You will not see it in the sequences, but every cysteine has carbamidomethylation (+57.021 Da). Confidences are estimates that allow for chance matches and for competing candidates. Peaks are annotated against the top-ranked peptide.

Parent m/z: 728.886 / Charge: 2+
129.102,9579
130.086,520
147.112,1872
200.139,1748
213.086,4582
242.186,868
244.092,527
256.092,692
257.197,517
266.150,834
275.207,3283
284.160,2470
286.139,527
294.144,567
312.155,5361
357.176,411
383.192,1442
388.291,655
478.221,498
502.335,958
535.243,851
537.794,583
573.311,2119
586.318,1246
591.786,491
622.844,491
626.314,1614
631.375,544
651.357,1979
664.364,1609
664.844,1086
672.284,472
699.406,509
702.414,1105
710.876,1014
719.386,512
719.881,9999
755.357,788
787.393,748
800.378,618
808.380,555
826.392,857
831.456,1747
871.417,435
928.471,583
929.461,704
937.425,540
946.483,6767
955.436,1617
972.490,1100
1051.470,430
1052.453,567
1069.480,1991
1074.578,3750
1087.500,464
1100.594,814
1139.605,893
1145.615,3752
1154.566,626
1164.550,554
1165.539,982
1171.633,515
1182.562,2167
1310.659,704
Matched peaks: 147.112 = y1 +K; 275.207 = y2 +K; 388.291 = y3 +L; 502.335 = y4 +N; 631.375 = y5 +E; 702.414 = y6 +A; 831.456 = y7 +E; 946.483 = y8 +D; 1074.578 = y9 +K; 537.794 = y9^2; 1145.615 = y10 +A; 573.311 = y10^2; 622.844 = y11^2 +V; 651.357 = y12^2 +G; 213.086 = b2 +[Delta:H(2)C(2)]-EG; 312.155 = b3 +V; 383.192 = b4 +A; 626.314 = b6 +KD; 755.357 = b7 +E; 826.392 = b8 +A; 955.436 = b9 +E; 478.221 = b9^2; 1069.480 = b10 +N; 535.243 = b10^2; 1182.562 = b11 +L; 591.786 = b11^2; 1310.659 = b12 +K; 129.102 = y1-18; 130.086 = y1-17; 257.197 = y2-18; 928.471 = y8-18; 929.461 = y8-17; 294.144 = b3-18; 808.380 = b8-18; 937.425 = b9-18; 1051.470 = b10-18; 1052.453 = b10-17; 1164.550 = b11-18; 1165.539 = b11-17; 284.160 = a3; 1154.566 = a11; 719.881 = precursor-18^2; 200.139 = int. AK; 242.186 = int. LK; 244.092 = int. EN; 357.176 = int. ENL
Putative peptide: [Delta:H(2)C(2)]-EGVAKDEAENLKK 0.85
PTMs: an acetaldehyde adduct on the N-terminus | Monoisotopic mass: 1455.7569 Da | Species: Prevotella intermedia | Measured neutral mass: 1455.757 Da | Order not fixed by the main ion series: none

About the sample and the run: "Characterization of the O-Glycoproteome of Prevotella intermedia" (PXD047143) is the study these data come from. The sample material stems from Prevotella intermedia ATCC 25611 = DSM 20706. Sample conditions: strain: ATCC 25611. Digested with trypsin. Acquisition was done on Orbitrap Fusion Lumos.